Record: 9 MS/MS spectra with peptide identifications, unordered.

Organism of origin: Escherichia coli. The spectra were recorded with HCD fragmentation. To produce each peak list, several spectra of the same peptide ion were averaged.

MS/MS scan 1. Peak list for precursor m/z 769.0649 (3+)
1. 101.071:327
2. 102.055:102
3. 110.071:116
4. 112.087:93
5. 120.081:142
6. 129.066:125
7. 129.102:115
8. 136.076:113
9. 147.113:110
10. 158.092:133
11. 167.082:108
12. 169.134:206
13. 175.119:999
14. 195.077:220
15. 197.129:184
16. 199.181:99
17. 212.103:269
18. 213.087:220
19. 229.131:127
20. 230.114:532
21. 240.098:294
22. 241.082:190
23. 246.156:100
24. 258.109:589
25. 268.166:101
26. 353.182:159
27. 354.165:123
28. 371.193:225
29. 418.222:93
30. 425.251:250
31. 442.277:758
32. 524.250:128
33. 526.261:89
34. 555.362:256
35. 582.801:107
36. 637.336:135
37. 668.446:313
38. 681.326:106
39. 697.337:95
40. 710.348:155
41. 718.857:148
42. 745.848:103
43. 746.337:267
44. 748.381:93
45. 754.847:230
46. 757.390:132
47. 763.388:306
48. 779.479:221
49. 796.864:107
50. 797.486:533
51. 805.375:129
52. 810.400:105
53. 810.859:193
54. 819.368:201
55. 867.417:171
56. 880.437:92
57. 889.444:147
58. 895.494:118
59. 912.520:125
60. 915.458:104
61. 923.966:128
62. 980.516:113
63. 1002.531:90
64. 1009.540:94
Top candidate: QELLTTLQNLSNDELLPVAR, carrying a potassium ion in place of a proton (+37.956 Da) at an undetermined site (confidence 90%)
Peak assignments:
- a1, 101.07
- E immonium, 102.06
- R-17 immonium, 112.09
- y1-17, 158.09
- y1, 175.12
- y2-17, 229.13
- y2, 246.16
- PVA internal, 268.17
- y4-17, 425.25
- y4, 442.28
- y5, 555.36
- y6, 668.45
- p-17(3+), 763.39
- y7-18, 779.48
- y7, 797.49
- y8-17, 895.49
- y8, 912.52
- y9-17, 1009.54

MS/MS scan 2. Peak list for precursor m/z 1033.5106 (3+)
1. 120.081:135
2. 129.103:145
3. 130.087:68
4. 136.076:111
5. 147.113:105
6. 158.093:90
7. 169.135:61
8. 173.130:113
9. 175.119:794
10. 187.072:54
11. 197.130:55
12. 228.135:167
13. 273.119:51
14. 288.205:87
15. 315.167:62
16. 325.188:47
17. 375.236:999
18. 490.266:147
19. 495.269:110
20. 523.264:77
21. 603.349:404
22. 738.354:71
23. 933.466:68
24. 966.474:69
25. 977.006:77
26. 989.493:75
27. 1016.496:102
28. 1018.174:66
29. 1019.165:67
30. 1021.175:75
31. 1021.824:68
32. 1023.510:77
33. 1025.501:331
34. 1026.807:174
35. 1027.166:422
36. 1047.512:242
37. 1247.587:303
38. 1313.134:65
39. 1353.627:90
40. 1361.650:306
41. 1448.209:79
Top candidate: ISNAHSQLLTQLQQQLSD[+45.9877]NQSDIDSLR (confidence 90%)
Peak assignments:
- y1-17, 158.09
- a2, 173.13
- y1, 175.12
- SNA internal, 273.12
- y2, 288.21
- b3, 315.17
- y3, 375.24
- y4, 490.27
- a5, 495.27
- b5, 523.26
- y5, 603.35
- b7, 738.35
- y8, 933.47
- y9, 1047.51

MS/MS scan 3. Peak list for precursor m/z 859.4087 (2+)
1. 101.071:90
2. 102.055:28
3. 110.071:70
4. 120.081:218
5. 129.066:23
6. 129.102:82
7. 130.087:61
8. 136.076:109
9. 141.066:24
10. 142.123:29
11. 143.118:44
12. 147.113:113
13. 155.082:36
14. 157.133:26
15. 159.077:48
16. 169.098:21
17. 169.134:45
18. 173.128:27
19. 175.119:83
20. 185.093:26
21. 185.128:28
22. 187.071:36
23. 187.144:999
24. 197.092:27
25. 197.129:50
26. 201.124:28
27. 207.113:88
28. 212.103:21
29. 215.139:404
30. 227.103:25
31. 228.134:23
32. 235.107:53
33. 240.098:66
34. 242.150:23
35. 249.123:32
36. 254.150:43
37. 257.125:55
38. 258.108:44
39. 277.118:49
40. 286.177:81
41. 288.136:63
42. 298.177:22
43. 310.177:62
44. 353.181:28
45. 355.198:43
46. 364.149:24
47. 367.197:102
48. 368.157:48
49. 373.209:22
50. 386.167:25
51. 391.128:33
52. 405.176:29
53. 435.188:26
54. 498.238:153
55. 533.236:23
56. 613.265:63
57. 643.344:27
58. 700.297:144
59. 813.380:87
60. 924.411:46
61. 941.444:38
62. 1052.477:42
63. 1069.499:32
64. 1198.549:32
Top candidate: TIASFQ[+0.9840]QQLSDMGYK (confidence 95%)
Peak assignments:
- Q immonium, 101.07
- F immonium, 120.08
- y1-18, 129.10
- y1-17, 130.09
- Y immonium, 136.08
- AS-18 internal, 141.07
- y1, 147.11
- IA-28 internal, 157.13
- AS internal, 159.08
- LS-28 internal, 173.13
- IA internal, 185.13
- a2, 187.14
- b2-18, 197.13
- LS internal, 201.12
- SF-28 internal, 207.11
- b2, 215.14
- SF internal, 235.11
- QL internal, 242.15
- FQ[+0.9840]-28 internal, 249.12
- QQ internal, 257.13
- Q[+0.9840]Q internal, 258.11
- FQ[+0.9840] internal, 277.12
- b3, 286.18
- y2, 310.18
- b4-18, 355.20
- SFQ[+0.9840] internal, 364.15
- y3, 367.20
- b4, 373.21
- Q[+0.9840]QQ internal, 386.17
- SDMG internal, 391.13
- FQ[+0.9840]Q internal, 405.18
- ASFQ[+0.9840] internal, 435.19
- y4, 498.24
- FQ[+0.9840]QQ internal, 533.24
- y5, 613.27
- y6, 700.30
- y7, 813.38
- y8-17, 924.41
- y8, 941.44
- y9-17, 1052.48
- y9, 1069.50
- y10, 1198.55

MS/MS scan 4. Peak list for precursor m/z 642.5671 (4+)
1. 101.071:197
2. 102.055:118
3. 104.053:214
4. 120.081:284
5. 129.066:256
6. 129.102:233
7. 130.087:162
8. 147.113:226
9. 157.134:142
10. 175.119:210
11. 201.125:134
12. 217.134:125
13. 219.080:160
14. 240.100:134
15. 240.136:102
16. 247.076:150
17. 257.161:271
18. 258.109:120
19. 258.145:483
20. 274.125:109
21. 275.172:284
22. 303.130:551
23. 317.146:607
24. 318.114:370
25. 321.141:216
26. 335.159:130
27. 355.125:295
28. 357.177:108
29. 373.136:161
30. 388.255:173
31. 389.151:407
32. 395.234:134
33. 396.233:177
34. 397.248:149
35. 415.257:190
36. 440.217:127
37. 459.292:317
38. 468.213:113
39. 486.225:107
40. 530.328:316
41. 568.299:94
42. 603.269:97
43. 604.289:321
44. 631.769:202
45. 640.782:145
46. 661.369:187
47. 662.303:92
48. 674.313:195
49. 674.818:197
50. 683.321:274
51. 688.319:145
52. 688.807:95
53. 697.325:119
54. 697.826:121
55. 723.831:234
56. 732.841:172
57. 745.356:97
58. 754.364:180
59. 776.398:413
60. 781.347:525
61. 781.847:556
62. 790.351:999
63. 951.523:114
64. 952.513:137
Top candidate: EQDLVQPFVEGLADIVDMAAIQK, carrying a potassium ion in place of a proton (+37.956 Da) at an undetermined site (confidence 90%)
Peak assignments:
- Q immonium, 101.07
- a1, 102.06
- M immonium, 104.05
- F immonium, 120.08
- y1-18, 129.10
- y1-17, 130.09
- y1, 147.11
- b2-18, 240.10
- y2-18, 257.16
- b2, 258.11
- y2-17, 258.15
- MAA internal, 274.13
- y2, 275.17
- DMA internal, 318.11
- b3-18, 355.13
- QDL internal, 357.18
- b3, 373.14
- y3, 388.26
- DMAA internal, 389.15
- y4, 459.29
- b4-18, 468.21
- b4, 486.23
- y5, 530.33
- y6, 661.37
- y13-17(2+), 683.32
- y7, 776.40

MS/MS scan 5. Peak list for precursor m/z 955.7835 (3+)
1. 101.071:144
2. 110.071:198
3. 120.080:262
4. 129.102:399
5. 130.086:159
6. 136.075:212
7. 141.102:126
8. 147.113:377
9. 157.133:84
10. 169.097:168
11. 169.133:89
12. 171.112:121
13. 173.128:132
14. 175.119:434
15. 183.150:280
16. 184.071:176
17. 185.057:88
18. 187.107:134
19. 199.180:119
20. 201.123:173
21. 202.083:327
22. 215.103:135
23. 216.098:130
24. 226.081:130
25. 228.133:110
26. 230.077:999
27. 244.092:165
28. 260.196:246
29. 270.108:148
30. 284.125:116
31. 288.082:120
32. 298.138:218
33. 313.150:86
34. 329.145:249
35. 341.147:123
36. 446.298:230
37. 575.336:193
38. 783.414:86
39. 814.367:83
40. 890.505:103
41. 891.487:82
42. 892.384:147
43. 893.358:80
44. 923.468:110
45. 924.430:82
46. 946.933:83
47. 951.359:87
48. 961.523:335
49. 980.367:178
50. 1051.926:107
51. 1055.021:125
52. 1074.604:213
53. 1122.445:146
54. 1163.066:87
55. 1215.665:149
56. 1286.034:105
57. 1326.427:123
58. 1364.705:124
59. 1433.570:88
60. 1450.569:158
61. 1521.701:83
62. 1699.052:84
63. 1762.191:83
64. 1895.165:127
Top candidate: NDVDDGVQDIQNDVNQLADSLESVLK with a sodium ion in place of a proton (+21.982 Da); the site is not settled (confidence 90%)
Peak assignments:
- Q immonium, 101.07
- y1-18, 129.10
- y1-17, 130.09
- y1, 147.11
- a2, 202.08
- b2, 230.08
- y2, 260.20
- b3, 329.15
- y4, 446.30
- y5, 575.34
- y9, 961.52
- b9, 980.37
- y10, 1074.60
- b13, 1450.57

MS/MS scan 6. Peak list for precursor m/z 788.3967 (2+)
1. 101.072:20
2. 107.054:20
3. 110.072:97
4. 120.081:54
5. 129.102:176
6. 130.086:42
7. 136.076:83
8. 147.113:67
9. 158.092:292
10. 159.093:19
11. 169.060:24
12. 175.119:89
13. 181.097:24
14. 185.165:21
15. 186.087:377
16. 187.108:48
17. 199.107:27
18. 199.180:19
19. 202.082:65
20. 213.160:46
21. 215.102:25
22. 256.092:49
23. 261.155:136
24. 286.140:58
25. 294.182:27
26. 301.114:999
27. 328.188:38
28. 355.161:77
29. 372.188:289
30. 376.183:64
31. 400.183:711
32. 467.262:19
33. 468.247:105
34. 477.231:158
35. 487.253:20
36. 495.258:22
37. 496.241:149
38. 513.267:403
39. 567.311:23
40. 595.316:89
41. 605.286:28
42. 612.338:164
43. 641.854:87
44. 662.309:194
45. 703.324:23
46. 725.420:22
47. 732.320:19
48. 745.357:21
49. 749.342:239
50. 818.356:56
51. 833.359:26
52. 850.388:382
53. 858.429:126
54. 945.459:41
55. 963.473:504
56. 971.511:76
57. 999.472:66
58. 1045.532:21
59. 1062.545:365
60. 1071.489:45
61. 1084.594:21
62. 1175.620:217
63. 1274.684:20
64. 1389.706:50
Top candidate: [+58.0055]-GADVLVLTSGQTDNK (confidence 99%)
Peak assignments:
- Q immonium, 101.07
- y1-18, 129.10
- y1-17, 130.09
- y1, 147.11
- b2-18, 169.06
- y2, 261.16
- ADV internal, 286.14
- DVL internal, 328.19
- y3, 376.18
- y4, 477.23
- b5-18, 496.24
- b6-18, 595.32
- y5, 605.29
- y6, 662.31
- y7-17, 732.32
- y7, 749.34
- y8-17, 833.36
- y8, 850.39
- y9-18, 945.46
- y9, 963.47
- b10, 971.51
- y10, 1062.55
- y11, 1175.62
- y12, 1274.68
- y13, 1389.71

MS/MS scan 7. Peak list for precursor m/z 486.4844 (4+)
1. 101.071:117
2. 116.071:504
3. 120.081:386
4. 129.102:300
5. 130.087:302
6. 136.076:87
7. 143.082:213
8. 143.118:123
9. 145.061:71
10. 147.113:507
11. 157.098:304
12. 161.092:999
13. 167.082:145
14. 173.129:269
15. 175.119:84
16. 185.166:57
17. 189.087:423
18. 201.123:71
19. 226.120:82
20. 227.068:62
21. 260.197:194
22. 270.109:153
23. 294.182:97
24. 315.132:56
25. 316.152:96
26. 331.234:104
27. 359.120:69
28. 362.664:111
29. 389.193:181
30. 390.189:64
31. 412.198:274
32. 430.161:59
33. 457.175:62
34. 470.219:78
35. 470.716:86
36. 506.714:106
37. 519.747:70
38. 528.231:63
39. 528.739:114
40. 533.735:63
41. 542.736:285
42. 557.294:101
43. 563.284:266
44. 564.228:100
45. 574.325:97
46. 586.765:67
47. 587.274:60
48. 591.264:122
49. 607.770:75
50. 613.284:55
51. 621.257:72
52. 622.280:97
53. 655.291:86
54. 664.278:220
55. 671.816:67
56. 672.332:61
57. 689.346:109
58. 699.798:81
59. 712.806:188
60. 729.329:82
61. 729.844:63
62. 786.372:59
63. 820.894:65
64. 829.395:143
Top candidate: TSPSIDVAFQAVDQDALK, carrying a potassium ion in place of a proton (+37.956 Da) at an undetermined site (confidence 90%)
Peak assignments:
- Q immonium, 101.07
- F immonium, 120.08
- y1-18, 129.10
- y1-17, 130.09
- y1, 147.11
- a2, 161.09
- b2, 189.09
- y2, 260.20
- QDA internal, 315.13
- y3, 331.23
- DQD internal, 359.12
- DQDA internal, 430.16
- y5-17, 557.29
- y5, 574.33
- PSID[+37.9559]VA internal, 621.26
- y6, 689.35
- y15(2+), 829.40

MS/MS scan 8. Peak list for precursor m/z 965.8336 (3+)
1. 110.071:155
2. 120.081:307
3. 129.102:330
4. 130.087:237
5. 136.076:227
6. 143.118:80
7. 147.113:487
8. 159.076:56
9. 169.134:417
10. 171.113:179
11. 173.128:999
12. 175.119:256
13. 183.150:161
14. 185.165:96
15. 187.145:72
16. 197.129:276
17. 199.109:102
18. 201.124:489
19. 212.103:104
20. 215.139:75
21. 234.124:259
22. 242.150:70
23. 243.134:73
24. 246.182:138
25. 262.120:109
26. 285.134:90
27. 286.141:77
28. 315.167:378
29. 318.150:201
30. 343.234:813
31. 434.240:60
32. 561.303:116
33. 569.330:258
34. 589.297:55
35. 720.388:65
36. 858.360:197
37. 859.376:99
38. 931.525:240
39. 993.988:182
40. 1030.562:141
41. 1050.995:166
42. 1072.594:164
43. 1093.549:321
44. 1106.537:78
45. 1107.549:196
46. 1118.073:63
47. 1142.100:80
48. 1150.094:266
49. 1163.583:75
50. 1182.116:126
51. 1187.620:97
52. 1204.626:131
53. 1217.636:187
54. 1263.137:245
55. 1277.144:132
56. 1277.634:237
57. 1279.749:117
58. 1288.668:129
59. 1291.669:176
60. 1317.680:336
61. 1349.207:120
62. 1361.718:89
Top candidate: SLNFATSDNRPLYVIASDGGLLPEPVK plus a sodium ion in place of a proton (+21.982 Da), site not determined (confidence 90%)
Peak assignments:
- F immonium, 120.08
- y1-18, 129.10
- y1-17, 130.09
- Y immonium, 136.08
- GL-28 internal, 143.12
- y1, 147.11
- AS internal, 159.08
- PV-28 internal, 169.13
- GL internal, 171.11
- a2, 173.13
- PV internal, 197.13
- b2, 201.12
- NF-28 internal, 234.12
- y2, 246.18
- NF internal, 262.12
- b3, 315.17
- y3, 343.23
- y5, 569.33
- b8, 858.36
- b8+i, 859.38
- b18(2+), 993.99
- b20(2+), 1051.00
- b21(2+), 1107.55
- y22(2+), 1182.12
- y23(2+), 1217.64
- b24(2+), 1277.14
- b24(2+)+i, 1277.63

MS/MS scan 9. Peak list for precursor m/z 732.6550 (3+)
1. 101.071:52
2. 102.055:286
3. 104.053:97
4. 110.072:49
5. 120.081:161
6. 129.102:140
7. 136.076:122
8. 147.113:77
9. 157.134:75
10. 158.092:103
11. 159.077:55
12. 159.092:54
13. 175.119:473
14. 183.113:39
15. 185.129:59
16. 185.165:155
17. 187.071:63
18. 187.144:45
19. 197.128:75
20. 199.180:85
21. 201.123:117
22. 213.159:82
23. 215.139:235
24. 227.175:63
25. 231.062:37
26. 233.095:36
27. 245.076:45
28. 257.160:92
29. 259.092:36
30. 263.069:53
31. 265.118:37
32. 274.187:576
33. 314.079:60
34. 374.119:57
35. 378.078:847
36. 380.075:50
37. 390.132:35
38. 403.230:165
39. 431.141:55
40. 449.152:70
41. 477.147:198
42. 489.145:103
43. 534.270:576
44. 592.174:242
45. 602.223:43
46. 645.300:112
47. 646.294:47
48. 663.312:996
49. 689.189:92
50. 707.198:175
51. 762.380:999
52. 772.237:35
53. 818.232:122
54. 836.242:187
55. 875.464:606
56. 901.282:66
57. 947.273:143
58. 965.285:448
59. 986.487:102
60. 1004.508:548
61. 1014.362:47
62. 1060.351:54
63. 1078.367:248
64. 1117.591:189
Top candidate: C[+28.9902]DMVDDEELLELVEMEVR (confidence 99%)
Peak assignments:
- E immonium, 102.06
- M immonium, 104.05
- y1-17, 158.09
- y1, 175.12
- LV-28 internal, 185.17
- LL-28 internal, 199.18
- LV internal, 213.16
- LL internal, 227.18
- DD internal, 231.06
- DE internal, 245.08
- y2-17, 257.16
- EE internal, 259.09
- y2, 274.19
- DEE internal, 374.12
- EME internal, 390.13
- y3, 403.23
- DDEE internal, 489.15
- y4, 534.27
- y5-18, 645.30
- y5-18+i, 646.29
- y5, 663.31
- y6, 762.38
- y7, 875.46
- y8-18, 986.49
- y8, 1004.51
- y9, 1117.59